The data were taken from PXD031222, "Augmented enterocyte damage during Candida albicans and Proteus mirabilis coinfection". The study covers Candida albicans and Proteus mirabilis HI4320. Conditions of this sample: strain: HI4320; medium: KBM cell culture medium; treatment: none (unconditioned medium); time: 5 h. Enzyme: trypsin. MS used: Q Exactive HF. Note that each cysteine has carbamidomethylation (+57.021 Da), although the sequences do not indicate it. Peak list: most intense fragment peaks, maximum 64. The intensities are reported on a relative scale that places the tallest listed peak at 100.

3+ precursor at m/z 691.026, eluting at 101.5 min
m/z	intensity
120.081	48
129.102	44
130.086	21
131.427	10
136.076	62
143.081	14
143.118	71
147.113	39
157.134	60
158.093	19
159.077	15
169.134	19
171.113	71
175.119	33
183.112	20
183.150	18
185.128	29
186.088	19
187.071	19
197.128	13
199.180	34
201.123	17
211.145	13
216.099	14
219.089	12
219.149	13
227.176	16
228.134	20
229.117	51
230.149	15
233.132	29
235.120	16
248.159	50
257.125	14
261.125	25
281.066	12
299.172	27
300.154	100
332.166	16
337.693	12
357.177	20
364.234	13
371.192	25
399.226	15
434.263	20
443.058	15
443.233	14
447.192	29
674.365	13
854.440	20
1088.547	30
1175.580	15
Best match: VAIDAINAAGSPHCFLSVTK (0.90)
PTMs: only the fixed ones
Elemental formula: C91H147N25O28S
Monoisotopic mass: 2070.0568 Da
Taxon: Proteus mirabilis
Neutral mass: 2070.056 Da
Residues whose order the peaks leave open: V1-A2, I3-D4, A5-G10, P12-H13, C14-L16, S17-V18
Labelled peaks:
120.081 → imm. F
129.102 → y1-H2O+
130.086 → y1-NH3+
143.118 → a2+
147.113 → y1+
171.113 → b2+
216.099 → internal-AGS
230.149 → y2-H2O+
248.159 → y2+
257.125 → internal-NAA
299.172 → internal-AIN
300.154 → internal-AID
371.192 → internal-AIDA
399.226 → b4+
434.263 → y4+
854.440 → y7+
1088.547 → y9+
1175.580 → y10+